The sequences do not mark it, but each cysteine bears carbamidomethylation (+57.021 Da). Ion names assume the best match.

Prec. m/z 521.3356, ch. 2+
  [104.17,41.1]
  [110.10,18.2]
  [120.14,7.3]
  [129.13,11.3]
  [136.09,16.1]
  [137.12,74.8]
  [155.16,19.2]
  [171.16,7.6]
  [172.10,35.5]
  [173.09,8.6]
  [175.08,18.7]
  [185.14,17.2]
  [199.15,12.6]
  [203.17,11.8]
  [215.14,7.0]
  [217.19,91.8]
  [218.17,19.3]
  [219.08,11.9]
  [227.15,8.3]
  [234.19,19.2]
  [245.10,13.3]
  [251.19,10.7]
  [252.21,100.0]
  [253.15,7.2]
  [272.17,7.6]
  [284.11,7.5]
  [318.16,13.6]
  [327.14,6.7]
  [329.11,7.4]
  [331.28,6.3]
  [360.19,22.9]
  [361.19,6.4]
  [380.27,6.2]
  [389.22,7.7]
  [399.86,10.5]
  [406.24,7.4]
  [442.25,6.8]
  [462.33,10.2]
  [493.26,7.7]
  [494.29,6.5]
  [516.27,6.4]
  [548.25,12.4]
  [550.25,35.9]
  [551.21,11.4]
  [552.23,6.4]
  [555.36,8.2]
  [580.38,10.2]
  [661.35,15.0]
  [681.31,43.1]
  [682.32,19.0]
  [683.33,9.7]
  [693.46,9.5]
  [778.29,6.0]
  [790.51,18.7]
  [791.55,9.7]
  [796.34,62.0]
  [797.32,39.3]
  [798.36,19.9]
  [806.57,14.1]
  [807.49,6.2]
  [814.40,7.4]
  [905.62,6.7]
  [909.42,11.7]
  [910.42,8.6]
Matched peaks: 155.16 -> y(1); 252.21 -> y(2); 580.38 -> y(6); 693.46 -> y(7); 806.57 -> y(8); 905.62 -> y(9); 462.33 -> b(4); 790.51 -> b(8); 137.12 -> y(1)-H2O; 234.19 -> y(2)-H2O; 406.24 -> y(4)-H2O; 331.28 -> b(3)-H2O; 791.55 -> b(8) isotope; 807.49 -> y(8) isotope
Peptide: K[Label:13C(6)15N(2)]VLLGVGDPK[Label:13C(6)15N(2)]
Certainty: near certain, 99%
Elemental formula: C35[13C]12H84N8[15N]4O13 | Calculated monoisotopic mass: 1040.6565 Da | Error: +0.2 ppm | Explained intensity: 28% | Source protein: Nucleolar protein 56 (NOP56, O00567) | Location: 90-99 | Measured neutral mass: 1040.657 Da | Order taken from the database: G5-D8

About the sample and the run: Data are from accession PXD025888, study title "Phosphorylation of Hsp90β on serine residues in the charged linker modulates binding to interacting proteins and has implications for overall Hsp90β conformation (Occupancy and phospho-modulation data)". The origin of the sample is Homo sapiens. Note that the instrument was Orbitrap Fusion. The fragment scans are low resolution (about ±0.5 m/z).